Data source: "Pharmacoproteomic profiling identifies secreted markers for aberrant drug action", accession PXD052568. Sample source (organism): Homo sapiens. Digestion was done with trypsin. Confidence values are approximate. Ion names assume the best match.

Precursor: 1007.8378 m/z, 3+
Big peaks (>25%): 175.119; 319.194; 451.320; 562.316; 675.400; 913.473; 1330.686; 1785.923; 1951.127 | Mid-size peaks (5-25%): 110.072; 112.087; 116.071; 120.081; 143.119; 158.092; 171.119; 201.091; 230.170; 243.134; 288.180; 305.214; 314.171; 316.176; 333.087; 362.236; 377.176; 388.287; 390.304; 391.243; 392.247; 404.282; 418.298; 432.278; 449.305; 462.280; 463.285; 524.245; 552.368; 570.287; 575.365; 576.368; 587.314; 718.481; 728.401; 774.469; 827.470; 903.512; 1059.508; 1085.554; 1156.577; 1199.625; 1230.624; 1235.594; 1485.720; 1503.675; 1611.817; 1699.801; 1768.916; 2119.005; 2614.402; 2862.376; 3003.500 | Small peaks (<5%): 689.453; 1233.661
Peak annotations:
mz,ion
112.087,R-NH3 immonium
120.081,F immonium
158.092,y1-NH3
175.119,y1
243.134,EL internal
305.214,tag ion
314.171,AEL internal
333.087,GC[Carbamidomethyl]D internal
362.236,b1
377.176,y3
562.316,b3
570.287,y5-NH3
587.314,y5
675.400,b4
774.469,b5
903.512,b6
913.473,y8
1059.508,y19^2
1199.625,y10-NH3
1235.594,b9
1330.686,y11
1485.720,y13-NH3
1785.923,y16
First choice: [TMTpro]-GAELVEGC[Carbamidomethyl]DGILGDNFRPTQPLSDR as its M+1 isotope, probability 90%
Share of listed intensity explained: 46%; Source protein: Carbonic anhydrase-related protein (CA8, P35219); Residues: 259-283; Protein's organism: Homo sapiens; Neutral mass: 3020.492 Da (M+1 peak)